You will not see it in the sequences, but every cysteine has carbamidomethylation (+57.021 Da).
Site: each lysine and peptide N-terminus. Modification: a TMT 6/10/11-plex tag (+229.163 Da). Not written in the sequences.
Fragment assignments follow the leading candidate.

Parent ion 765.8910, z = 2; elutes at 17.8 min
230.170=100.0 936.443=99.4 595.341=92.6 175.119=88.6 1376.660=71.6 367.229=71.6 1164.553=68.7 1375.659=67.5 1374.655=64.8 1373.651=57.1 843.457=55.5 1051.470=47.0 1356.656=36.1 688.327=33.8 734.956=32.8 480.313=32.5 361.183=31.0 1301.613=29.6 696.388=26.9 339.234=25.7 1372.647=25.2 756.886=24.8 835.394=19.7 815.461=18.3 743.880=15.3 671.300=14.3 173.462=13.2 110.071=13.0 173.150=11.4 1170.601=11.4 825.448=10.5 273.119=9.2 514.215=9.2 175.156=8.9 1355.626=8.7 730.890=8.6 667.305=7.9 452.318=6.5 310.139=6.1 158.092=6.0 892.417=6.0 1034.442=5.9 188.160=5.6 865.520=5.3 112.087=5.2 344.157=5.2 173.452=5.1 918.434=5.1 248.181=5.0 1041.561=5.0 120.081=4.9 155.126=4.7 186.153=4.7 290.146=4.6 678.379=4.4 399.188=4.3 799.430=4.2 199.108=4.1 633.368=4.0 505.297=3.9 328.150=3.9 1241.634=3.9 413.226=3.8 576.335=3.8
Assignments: {"175.119": "y1", "290.146": "y2", "361.183": "y3", "688.327": "y6", "835.394": "y7", "936.443": "y8", "1051.470": "y9", "1164.553": "y10", "367.229": "b1", "480.313": "b2", "595.341": "b3", "696.388": "b4", "843.457": "b5", "1041.561": "b7", "1170.601": "b8", "1241.634": "b9", "1356.656": "b10", "158.092": "y1-NH3", "273.119": "y2-NH3", "344.157": "y3-NH3", "671.300": "y6-NH3", "918.434": "y8-H2O", "1034.442": "y9-NH3", "678.379": "b4-H2O", "825.448": "b5-H2O", "413.226": "b5-H2O++", "339.234": "a1", "452.318": "a2", "815.461": "a5", "756.886": "p-H2O++", "199.108": "internal-PT", "310.139": "internal-PTE-H2O", "328.150": "internal-PTE", "399.188": "internal-PTEA", "514.215": "internal-PTEAD", "110.071": "H immonium", "112.087": "R-NH3 immonium", "120.081": "F immonium", "230.170": "tag ion"}
What it could be:
1. HLDTFPTEADR: 99%
Modified residues: only the fixed ones
Calculated monoisotopic mass: 1529.7677 Da
Mass error: -0.2 ppm
Bonds covered: 9 of 10
Neutral mass: 1529.767 Da
Order taken from the database: P6-T7

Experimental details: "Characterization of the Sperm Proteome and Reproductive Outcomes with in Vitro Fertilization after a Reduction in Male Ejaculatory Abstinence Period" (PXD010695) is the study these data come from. The sample is from Homo sapiens. Sample details: material: sperm from semen; clinical group: normal. Proteolysis was carried out with trypsin. Measured on Orbitrap Fusion (HCD).